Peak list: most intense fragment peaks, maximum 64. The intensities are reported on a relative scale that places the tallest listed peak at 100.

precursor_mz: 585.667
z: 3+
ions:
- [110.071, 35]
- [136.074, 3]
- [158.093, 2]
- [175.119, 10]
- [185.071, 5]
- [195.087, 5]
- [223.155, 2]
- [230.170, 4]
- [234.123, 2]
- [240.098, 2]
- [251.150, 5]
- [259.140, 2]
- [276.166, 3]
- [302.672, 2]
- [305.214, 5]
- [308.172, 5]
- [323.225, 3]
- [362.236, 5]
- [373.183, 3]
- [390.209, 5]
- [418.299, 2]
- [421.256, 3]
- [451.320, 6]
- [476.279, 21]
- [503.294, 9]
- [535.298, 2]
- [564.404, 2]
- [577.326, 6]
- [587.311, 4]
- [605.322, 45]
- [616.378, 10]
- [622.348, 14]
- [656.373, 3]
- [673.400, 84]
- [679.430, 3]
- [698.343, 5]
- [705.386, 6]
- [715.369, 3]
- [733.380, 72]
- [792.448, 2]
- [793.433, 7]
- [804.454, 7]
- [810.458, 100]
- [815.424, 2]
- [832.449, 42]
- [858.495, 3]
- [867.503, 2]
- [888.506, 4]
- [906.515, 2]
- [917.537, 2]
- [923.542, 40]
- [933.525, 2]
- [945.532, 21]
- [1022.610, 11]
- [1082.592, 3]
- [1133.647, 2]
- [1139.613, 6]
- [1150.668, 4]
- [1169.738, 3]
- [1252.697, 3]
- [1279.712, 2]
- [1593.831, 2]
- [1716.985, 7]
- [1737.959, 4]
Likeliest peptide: [+304.2071]-GNEQVLHGLLNTR, secure
PTMs: a TMTpro tag on the N-terminus | Monoisotopic mass: 1753.9760 Da | Bonds covered: 12 of 12 | Protein: Nesprin-2 (Syne2, Q6ZWQ0) | Protein positions: 1200-1212 | Protein's organism: Mus musculus | Measured neutral mass: 1753.979 Da | Order not fixed by the main ion series: none
Labelled peaks: 110.07 (imm(H)); 158.09 (y1-NH3); 175.12 (y1); 195.09 (int(HG)); 223.16 (int(LH-CO)); 251.15 (int(LH)); 259.14 (y2-NH3); 276.17 (y2); 305.21 (cleaved tag); 308.17 (int(LHG)); 362.24 (b1); 373.18 (y3-NH3); 390.21 (y3); 421.26 (int(LHGL)); 476.28 (b2); 503.29 (y4); 577.33 (a3); 587.31 (b3-H2O); 605.32 (b3); 616.38 (y5); 656.37 (y6-NH3); 673.40 (y6); 705.39 (a4); 715.37 (b4-H2O); 733.38 (b4); 792.45 (y7-H2O); 793.43 (y7-NH3); 804.45 (a5); 810.46 (y7); 815.42 (b5-NH3); 832.45 (b5); 906.52 (y8-NH3); 917.54 (a6); 923.54 (y8); 945.53 (b6); 1022.61 (y9); 1082.59 (b7); 1133.65 (y10-NH3); 1139.61 (b8); 1150.67 (y10); 1252.70 (b9); 1279.71 (y11)

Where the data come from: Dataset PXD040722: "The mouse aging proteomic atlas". Source organism: Mus musculus. Proteins were proteolysed with trypsin. Data were collected on Orbitrap Fusion Lumos.